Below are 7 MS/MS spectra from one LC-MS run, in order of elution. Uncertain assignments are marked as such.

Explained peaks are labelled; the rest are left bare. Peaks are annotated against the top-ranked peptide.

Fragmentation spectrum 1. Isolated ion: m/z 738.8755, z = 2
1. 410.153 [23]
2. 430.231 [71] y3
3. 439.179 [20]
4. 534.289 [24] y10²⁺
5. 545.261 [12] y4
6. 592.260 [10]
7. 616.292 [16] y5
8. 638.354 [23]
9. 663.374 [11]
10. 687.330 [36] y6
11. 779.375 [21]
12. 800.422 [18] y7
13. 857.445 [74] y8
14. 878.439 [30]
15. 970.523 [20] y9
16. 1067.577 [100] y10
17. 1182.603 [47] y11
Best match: FFDPLGLAADPE[+57.0215]K
Est. probability: 40%
Also possible: FFDPLGLAADPEK[+57.0215] [30%]
The doubt is over which residue is modified.

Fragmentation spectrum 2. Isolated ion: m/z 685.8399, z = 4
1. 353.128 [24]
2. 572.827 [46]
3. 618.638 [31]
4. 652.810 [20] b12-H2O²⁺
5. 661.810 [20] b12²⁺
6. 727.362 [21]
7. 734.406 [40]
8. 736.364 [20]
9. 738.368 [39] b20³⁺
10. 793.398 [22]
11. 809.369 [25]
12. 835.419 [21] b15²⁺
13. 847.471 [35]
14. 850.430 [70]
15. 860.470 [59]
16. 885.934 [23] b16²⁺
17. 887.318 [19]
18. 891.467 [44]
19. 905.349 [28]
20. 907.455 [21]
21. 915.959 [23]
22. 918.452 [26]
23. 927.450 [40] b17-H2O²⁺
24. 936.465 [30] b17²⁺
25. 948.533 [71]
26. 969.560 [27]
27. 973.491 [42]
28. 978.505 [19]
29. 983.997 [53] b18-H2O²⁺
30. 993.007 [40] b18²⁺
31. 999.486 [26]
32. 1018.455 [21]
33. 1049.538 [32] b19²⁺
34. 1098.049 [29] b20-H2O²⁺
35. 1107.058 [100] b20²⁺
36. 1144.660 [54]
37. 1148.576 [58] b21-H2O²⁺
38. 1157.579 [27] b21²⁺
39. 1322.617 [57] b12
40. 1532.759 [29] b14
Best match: GPLNNW[+15.9949]ATHLSDPLHTTIIDTFSSS
Est. probability: 20%
Also possible: GPLNNWATH[+15.9949]LSDPLHTTIIDTFSSS [10%]; GP[+15.9949]LNNWATHLSDPLHTTIIDTFSSS [5%]
The doubt is over which residue is modified.

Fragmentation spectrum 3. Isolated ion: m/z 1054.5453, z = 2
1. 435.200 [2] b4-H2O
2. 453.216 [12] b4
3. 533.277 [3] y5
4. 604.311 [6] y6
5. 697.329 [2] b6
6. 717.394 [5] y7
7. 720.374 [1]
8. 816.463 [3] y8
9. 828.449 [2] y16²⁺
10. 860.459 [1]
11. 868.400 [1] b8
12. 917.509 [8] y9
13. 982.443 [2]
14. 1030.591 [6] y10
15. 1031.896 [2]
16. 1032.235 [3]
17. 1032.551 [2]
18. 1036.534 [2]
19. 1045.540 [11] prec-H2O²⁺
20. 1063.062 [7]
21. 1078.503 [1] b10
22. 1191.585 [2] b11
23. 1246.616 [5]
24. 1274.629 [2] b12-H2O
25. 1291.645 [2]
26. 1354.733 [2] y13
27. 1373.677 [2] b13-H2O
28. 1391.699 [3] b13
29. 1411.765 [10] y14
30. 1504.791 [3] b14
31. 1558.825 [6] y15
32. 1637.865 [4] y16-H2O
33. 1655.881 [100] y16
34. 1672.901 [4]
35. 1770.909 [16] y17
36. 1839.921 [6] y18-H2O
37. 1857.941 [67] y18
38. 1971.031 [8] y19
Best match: HLSDPFGNN[-17.0265]LLTVIAGTAER
Est. probability: 45%

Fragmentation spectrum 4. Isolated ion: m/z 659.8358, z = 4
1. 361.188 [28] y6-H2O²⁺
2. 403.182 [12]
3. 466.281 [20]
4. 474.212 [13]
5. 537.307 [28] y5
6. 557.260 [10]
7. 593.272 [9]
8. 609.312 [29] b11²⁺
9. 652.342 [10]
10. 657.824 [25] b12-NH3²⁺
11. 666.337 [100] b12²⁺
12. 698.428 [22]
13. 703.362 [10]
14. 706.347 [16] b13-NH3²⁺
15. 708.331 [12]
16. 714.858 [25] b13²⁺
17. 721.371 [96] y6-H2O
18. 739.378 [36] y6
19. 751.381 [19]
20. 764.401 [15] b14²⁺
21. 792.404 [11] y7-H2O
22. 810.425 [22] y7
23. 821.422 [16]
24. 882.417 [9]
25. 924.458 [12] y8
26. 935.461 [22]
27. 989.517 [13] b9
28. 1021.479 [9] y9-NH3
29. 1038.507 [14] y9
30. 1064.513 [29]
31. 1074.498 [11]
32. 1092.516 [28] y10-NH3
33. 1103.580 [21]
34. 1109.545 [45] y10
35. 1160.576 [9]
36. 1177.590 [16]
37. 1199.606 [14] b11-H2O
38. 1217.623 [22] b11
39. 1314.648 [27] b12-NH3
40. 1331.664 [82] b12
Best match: GPLENLLDHLDNPVANNAW[+15.9949]AFATK
Est. probability: 40%

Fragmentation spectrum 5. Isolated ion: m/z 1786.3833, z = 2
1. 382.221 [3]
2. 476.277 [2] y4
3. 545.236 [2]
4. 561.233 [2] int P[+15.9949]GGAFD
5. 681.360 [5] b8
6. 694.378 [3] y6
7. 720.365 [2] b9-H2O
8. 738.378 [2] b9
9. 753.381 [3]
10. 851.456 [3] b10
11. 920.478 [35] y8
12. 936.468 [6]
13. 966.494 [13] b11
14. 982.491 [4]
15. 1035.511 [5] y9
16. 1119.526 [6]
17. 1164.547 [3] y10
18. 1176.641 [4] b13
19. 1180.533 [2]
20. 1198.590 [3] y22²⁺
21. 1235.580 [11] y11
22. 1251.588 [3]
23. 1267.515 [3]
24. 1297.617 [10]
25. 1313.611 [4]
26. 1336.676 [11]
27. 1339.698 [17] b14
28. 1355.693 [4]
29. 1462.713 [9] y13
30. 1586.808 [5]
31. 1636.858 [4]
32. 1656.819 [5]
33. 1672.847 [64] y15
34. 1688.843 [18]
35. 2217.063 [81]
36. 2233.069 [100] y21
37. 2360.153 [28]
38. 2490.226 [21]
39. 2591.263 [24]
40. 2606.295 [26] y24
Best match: IGGGPLGEGLDPLYP[+15.9949]GGAFDPLNLAEDPEAFSELK
Est. probability: 35%

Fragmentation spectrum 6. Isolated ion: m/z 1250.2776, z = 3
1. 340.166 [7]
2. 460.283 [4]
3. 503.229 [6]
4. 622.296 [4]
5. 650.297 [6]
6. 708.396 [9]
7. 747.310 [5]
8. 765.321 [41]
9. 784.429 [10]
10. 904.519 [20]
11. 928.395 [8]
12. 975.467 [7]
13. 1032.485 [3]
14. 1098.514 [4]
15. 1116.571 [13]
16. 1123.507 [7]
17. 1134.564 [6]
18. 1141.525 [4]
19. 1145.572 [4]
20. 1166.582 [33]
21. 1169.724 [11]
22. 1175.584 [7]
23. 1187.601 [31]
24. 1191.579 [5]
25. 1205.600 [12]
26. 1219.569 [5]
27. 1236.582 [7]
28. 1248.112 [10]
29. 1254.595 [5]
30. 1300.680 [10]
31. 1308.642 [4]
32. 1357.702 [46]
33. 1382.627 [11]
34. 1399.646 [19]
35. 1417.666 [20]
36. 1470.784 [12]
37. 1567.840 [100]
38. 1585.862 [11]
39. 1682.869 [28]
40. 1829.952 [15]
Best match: not identified

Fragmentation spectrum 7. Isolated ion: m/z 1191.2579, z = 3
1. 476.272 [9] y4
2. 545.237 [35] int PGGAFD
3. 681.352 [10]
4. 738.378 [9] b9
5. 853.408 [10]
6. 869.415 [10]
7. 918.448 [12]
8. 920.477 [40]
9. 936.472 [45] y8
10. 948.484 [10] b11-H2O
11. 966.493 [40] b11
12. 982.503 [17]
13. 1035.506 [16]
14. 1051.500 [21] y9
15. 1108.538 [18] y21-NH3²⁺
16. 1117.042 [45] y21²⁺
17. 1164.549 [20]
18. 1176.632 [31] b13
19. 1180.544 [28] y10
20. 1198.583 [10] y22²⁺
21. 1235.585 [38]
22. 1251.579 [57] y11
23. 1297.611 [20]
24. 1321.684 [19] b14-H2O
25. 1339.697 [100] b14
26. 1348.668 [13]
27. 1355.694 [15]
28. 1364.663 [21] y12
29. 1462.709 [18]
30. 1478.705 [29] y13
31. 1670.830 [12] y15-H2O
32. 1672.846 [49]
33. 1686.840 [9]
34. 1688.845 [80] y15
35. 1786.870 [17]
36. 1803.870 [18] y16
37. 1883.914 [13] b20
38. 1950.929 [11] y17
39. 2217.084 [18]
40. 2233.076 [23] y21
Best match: IGGGPLGEGLDPLYPGGAFDPLNLAEDP[+15.9949]EAFSELK
Est. probability: 25%
Also possible: IGGGPLGEGLDPLYPGGAFDP[+15.9949]LNLAEDPEAFSELK [10%]
The doubt is over which residue is modified.

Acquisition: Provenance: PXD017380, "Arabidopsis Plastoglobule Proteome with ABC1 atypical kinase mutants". Species sampled: Arabidopsis thaliana. Thylakoids pelleted from leaf homogenate; plastoglobules released by sonication and floated on sucrose, lyophilized; SDS-PAGE, lanes cut into 7 or 9 slices, in-gel trypsin digestion; label-free nano-LC-MS/MS on Q Exactive. Conditions of this sample: strain: Col-0; time: 2.5 weeks growth; medium: soil, 16 hour photoperiod. Digestion enzyme: trypsin. Run on Q Exactive.